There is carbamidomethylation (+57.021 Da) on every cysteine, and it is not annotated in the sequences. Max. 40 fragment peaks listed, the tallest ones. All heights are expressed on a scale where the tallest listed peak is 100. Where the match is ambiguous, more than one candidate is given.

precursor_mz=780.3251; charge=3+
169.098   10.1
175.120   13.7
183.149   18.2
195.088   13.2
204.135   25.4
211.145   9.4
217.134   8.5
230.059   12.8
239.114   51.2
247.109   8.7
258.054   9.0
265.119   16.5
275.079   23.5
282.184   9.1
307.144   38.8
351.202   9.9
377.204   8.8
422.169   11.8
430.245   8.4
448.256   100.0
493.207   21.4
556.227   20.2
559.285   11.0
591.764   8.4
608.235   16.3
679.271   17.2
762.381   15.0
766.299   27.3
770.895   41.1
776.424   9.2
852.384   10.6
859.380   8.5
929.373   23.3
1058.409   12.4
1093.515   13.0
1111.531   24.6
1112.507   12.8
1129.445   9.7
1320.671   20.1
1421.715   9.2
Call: CNVDLGHGEEVAEYSADADCK
Match confidence: 99%
Modifications: only the fixed ones; Intensity explained: 32%; Backbone bonds with an ion: 11 of 20; Protein match: Conserved Cysteine/Glycine domain protein (ccg-1, Q9NA39); Protein's organism: Caenorhabditis elegans; Precursor neutral mass: 2337.953 Da
Peak labels:
307.144 → y2
422.169 → y3
493.207 → y4
247.109 → y4^2+
608.235 → y5
679.271 → y6
766.299 → y7
929.373 → y8
1058.409 → y9
1129.445 → y10
275.079 → b2
556.227 → b10^2+
258.054 → b2-NH3

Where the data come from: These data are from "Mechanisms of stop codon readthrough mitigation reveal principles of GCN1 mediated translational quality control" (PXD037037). Species listed for the study: Caenorhabditis elegans and Homo sapiens. Digested with trypsin. Tandem mass spectra were obtained on Q Exactive HF by means of HCD fragmentation.